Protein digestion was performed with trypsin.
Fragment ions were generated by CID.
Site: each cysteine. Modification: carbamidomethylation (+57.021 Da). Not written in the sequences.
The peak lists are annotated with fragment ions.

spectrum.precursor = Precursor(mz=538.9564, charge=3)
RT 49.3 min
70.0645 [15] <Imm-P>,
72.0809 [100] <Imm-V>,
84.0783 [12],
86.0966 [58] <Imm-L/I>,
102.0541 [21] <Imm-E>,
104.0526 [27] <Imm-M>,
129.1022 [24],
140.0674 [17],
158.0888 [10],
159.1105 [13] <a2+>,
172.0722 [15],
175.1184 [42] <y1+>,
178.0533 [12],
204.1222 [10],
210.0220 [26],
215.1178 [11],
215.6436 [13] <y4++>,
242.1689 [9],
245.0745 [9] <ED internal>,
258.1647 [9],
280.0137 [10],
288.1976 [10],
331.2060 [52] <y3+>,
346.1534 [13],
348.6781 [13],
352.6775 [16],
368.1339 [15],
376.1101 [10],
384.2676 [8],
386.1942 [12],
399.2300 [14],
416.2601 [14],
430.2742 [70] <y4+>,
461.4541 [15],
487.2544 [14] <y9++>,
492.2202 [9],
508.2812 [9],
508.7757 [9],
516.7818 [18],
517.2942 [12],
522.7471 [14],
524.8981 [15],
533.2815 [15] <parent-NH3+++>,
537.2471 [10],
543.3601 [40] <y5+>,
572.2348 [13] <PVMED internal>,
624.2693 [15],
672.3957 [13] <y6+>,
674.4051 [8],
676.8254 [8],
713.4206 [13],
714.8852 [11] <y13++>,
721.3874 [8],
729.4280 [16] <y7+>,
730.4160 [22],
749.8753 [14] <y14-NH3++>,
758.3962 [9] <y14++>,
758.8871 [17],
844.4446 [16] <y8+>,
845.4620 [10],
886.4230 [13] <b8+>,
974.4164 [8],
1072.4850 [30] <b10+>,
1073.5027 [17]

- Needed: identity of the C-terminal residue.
  R (arginine).

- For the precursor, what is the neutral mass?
  A neutral mass of 1613.847 Da follows from (m/z − 1.00728) × 3.

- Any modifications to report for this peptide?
  Negative.

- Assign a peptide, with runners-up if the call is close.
  VSKPVMEDGEIVGVR
Confidence: 99%
Runners-up: n/a

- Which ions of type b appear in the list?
  b8 and b10.